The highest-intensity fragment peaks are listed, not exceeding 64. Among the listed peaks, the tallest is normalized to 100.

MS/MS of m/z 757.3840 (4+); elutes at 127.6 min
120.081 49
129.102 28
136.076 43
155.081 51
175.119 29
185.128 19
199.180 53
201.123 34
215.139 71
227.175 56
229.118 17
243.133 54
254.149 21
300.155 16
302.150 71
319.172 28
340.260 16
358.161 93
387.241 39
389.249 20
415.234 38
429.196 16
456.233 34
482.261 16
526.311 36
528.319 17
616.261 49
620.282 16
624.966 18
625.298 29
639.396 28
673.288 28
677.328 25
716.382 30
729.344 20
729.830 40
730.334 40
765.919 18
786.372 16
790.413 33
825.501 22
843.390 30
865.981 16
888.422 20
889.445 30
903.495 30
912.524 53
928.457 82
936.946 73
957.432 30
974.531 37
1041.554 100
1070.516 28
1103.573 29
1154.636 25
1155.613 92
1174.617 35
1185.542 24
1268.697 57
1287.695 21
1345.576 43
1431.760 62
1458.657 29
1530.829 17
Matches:
1. LKGIEEEEILPGFILC(cam)DLNNLC(cam)HSGR (0.99)
Mods: carbamidomethylation on C16 and carbamidomethylation on C22; Elemental formula: C131H212N36O42S2; Precursor error: +2.2 ppm; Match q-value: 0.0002; Protein: Eukaryotic peptide chain release factor GTP-binding subunit ERF3A (Gspt1, Q8R050); Measured neutral mass: 3025.507 Da
Fragment ions:
175.12  y1 +R
319.17  y3 +SG
456.23  y4 +H
616.26  y5 +C(cam)
729.34  y6 +L
843.39  y7 +N
957.43  y8 +N
1070.52  y9 +L
1185.54  y10 +D
1345.58  y11 +C(cam)
673.29  y11++
1458.66  y12 +L
729.83  y12++
786.37  y13++ +I
888.42  y15++ +GF
936.95  y16++ +P
624.97  y16+++
928.46  b8
1041.55  b9 +I
1154.64  b10 +L
302.15  y3-NH3
300.16  internal GIE
415.23  internal LPGF
429.20  internal GIEE
528.32  internal PGFIL
120.08  Imm-F
625.30  y16+++ isotope
730.33  y12++ isotope
Probably co-isolated: LEDLASLVYLNESSVLHTLR, 3+, precursor 758.08. Ions: b2 243.13, b3 358.16, y3 389.25, y4 526.31, y5 639.40, y8 912.52, y10 1155.61, y11 1268.70, y12 1431.76, y13 1530.83

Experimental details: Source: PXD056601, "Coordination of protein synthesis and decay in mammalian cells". organism=Mus musculus. The proteins had been digested by trypsin. Measured on Orbitrap Exploris 480 (HCD).